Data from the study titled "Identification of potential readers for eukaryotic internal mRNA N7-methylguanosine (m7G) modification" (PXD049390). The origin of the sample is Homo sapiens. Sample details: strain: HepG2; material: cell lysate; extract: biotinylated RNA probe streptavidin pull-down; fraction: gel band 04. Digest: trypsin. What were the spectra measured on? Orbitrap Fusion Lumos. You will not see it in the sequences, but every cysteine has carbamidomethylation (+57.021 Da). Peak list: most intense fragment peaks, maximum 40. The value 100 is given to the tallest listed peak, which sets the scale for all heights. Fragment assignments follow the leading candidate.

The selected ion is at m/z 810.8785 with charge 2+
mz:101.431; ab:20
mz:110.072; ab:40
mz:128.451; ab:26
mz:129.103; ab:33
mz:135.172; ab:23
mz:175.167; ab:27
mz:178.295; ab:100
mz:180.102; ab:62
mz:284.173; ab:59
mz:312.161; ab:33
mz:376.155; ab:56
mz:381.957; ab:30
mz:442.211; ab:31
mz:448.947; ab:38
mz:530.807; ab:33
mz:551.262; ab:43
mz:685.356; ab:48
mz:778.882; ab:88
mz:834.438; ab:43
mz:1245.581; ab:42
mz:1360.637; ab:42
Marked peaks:
m/z 284.173: y2
m/z 834.438: y7
m/z 1360.637: y11
m/z 376.155: b3
m/z 129.103: y1-H2O
m/z 778.882: precursor-CH4SO^2
m/z 110.072: imm H
Candidate: LM(ox)DFTYHANIDHK, 90%
PTMs: oxidation on M2
Molecular formula: C72H105N19O22S
Precursor error: +1.4 ppm
Intensity explained: 39%
Bonds covered: 4 of 12
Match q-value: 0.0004
Protein: Zinc finger CCCH domain-containing protein 7A (ZC3H7A, Q8IWR0)
Observed mass: 1619.742 Da
Order not fixed by the main ion series: L1-M2, F4-Y6, H7-D11, H12-K13